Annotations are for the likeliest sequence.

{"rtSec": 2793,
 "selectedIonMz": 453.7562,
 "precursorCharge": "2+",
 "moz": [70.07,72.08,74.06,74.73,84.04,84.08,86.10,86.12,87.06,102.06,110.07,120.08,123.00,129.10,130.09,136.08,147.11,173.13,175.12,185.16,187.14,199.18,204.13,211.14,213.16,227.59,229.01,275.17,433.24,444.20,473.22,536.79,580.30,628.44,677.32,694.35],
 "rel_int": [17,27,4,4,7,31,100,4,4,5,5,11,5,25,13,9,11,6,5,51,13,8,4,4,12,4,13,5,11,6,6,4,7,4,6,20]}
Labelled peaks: y1 +K at 147.11; y2 +G at 204.13; y3 +A at 275.17; y5 +GT at 433.24; y6 +F at 580.30; y7 +N at 694.35; b2 +IV at 213.16; y1-H2O at 129.10; y1-NH3 at 130.09; y7-NH3 at 677.32; a2 at 185.16; imm(V) at 72.08; imm(T) at 74.06; imm(K-NH3) at 84.08; imm(L/I) at 86.10; imm(N) at 87.06; imm(F) at 120.08
Putative IDs:
* IVNFGTAGK [0.99]
Modifications: none
Chemical formula: C41H67N11O12
Calculated monoisotopic mass: 905.4971 Da
Precursor mass error: +0.9 ppm
Bond coverage: 6 of 8
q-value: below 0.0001
Taxon: Bacillus atrophaeus

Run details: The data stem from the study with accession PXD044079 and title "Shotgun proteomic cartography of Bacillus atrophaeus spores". The specimen is from Bacillus atrophaeus ATCC 9372. Sample details: strain: ATCC 9372; material: spores; extract: SDS-PAGE single band, trypsin digest. enzyme=trypsin. Instrument | Q Exactive HF.